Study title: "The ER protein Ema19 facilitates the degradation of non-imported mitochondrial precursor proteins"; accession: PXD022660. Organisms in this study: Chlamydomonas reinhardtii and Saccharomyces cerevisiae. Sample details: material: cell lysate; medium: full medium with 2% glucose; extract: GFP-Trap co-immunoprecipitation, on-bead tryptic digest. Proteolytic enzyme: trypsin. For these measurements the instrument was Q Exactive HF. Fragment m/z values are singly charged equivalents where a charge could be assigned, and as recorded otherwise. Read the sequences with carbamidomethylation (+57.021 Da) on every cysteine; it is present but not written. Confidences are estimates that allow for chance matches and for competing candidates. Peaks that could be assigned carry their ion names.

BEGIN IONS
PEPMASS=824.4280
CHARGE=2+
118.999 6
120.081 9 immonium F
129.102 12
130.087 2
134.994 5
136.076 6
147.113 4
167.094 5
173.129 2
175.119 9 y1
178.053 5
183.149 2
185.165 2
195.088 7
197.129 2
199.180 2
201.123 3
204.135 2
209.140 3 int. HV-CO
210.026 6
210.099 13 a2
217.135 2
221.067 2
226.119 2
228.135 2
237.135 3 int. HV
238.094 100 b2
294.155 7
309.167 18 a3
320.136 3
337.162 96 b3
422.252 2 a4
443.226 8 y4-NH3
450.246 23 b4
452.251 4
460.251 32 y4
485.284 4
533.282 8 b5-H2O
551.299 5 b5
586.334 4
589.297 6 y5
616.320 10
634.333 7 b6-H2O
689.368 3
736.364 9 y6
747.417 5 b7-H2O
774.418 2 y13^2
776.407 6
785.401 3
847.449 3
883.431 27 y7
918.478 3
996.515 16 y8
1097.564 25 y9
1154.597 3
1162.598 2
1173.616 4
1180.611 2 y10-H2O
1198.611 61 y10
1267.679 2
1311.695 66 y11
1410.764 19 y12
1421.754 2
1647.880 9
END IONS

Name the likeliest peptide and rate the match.
* (carb)-GHVITTIFFEPSTR (confidence 0.90)